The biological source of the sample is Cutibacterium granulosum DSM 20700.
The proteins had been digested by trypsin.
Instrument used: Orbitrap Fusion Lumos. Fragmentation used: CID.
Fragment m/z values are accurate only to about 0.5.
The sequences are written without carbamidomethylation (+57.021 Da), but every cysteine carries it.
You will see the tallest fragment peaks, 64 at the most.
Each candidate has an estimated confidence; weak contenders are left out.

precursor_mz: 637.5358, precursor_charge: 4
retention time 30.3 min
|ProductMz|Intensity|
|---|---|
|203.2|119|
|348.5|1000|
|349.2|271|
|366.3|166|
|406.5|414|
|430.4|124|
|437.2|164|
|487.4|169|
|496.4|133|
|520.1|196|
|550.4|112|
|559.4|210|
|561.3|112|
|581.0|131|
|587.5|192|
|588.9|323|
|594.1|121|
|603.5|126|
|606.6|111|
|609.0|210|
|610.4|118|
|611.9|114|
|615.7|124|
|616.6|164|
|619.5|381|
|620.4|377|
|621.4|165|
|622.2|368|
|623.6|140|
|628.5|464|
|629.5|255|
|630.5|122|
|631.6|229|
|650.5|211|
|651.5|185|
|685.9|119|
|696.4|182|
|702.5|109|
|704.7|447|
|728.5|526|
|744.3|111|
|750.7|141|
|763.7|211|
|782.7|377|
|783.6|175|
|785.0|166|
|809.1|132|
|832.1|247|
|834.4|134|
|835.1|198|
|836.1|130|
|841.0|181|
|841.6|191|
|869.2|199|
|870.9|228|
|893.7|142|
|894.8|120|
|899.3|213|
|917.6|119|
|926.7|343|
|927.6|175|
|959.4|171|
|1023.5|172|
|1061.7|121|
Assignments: y17^3+ (704.7), y6^2+ (406.5), y19^3+ (782.7), y7 or b16^2+ (926.7), y9^2+ (588.9), b6 (631.6), y4 (559.4), b15^2+ (869.2), y5 (696.4), b3 (366.3), b4 (437.2), y14^2+ (893.7), y3 (430.4), b10 (1061.7), b2 (203.2), y11^2+ or b7-18 (744.3)
Match: DSYAGHMGIEYM[Oxidation]HIDDHEVRR
P(correct): 75%
Other candidates: DSYAGHM[Oxidation]GIEYMHIDDHEVRR (prob. 25%)
Same sequence; the site is what is uncertain.
Protein: Alpha-ketoglutarate decarboxylase (kgd, U1F1W3) | Location: 482-502 | Organism: Cutibacterium granulosum